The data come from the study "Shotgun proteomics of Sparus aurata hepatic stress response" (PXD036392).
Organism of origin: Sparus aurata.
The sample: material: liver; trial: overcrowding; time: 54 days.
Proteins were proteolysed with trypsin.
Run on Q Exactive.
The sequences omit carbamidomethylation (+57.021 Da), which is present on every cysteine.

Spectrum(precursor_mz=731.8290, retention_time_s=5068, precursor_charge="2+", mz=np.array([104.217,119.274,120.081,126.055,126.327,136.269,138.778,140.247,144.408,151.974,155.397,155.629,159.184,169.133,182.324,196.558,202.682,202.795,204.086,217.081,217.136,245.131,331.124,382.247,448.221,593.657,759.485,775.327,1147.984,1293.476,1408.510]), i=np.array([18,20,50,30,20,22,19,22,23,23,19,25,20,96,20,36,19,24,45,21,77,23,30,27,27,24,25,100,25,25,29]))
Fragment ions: {"448.22": "y3 +WDK", "775.33": "y6 +PDD", "245.13": "b2 +LM", "217.14": "a2", "331.12": "int. SQD"}
Peptide call: LMSQDIPDDWDK
Estimated probability: 60%
Next best: another sequence or form, probability 40%